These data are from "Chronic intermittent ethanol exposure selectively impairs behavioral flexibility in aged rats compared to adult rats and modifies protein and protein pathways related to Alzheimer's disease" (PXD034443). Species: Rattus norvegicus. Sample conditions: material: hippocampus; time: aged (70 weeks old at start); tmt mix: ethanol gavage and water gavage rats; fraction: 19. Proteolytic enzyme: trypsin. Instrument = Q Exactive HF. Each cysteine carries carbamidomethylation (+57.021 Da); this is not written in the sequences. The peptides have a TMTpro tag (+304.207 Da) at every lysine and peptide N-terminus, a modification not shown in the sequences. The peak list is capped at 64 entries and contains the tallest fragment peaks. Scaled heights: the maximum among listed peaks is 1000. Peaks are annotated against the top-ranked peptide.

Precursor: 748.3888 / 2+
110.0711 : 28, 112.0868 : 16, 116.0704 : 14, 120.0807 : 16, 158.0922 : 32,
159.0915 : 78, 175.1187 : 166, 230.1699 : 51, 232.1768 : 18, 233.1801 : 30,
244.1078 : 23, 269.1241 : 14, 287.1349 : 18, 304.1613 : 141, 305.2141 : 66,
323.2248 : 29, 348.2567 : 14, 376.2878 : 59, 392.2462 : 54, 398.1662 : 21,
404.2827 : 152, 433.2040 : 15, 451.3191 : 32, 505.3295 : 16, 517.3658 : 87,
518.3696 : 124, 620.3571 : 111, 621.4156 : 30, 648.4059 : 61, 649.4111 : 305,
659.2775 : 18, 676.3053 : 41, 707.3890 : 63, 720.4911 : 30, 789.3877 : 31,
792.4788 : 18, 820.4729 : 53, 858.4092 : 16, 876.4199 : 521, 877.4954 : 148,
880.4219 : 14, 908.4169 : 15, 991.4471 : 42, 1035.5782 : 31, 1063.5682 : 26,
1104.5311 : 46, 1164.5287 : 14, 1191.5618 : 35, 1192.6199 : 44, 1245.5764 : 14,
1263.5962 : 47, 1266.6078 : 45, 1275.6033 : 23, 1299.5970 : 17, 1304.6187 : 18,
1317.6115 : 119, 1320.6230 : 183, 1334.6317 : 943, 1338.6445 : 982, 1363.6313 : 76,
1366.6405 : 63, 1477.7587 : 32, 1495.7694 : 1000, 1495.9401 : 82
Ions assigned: 175.1187 = y1, 304.1613 = y2, 433.2040 = y3, 676.3053 = y5, 789.3877 = y6, 876.4199 = y7, 991.4471 = y8, 1104.5311 = y9, 392.2462 = b1, 505.3295 = b2, 620.3571 = b3, 707.3890 = b4, 820.4729 = b5, 877.4954 = b6, 1063.5682 = b7, 1192.6199 = b8, 158.0922 = y1-NH3, 287.1349 = y2-NH3, 659.2775 = y5-NH3, 858.4092 = y7-H2O, 792.4788 = a5, 1035.5782 = a7, 1495.7694 = p, 112.0868 = R-NH3 immonium, 159.0915 = W immonium, 305.2141 = intact tag
ID: SLDSLGWEER, probability 0.99
Modifications: only the fixed ones
Mass error: -0.6 ppm
Explained intensity: 42%
Cleavages seen: 9 of 9
Organism: Rattus norvegicus
Residues the ladder does not order: none